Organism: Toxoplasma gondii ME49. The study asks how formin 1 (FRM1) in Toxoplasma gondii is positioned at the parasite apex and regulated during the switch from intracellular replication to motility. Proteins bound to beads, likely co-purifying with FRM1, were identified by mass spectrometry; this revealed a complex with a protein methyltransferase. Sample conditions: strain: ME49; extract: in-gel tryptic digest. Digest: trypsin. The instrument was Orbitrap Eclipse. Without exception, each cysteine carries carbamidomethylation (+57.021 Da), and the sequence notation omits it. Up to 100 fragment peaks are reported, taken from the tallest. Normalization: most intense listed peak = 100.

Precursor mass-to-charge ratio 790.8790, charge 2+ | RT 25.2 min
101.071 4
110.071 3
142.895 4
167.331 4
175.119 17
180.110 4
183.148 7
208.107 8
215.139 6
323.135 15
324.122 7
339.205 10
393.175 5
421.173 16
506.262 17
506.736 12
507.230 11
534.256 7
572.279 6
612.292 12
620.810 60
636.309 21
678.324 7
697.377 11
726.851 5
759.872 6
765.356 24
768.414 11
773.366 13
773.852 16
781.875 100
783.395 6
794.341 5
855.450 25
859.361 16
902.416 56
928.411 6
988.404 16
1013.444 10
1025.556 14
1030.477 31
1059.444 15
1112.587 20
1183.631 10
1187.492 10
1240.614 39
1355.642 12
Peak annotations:
175.119 y1
636.309 y5
765.356 y6
902.416 y7
1030.477 y8
572.279 y9(2+)
1240.614 y10
620.810 y10(2+)
1355.642 y11
678.324 y11(2+)
726.851 y12(2+)
1013.444 y8-NH3
506.736 y8-H2O(2+)
507.230 y8-NH3(2+)
612.292 y10-NH3(2+)
208.107 b2-H2O
323.135 b3-H2O
324.122 b3-NH3
421.173 b4-NH3
534.256 b5-NH3
928.411 b8-NH3
101.071 a1
781.875 parent-H2O(2+)
339.205 int(PLQ)
110.071 immonium H
Call: QPDPLQHETCTVR
Conf.: 99%
Precursor mass error: +1.4 ppm
Organism: Toxoplasma gondii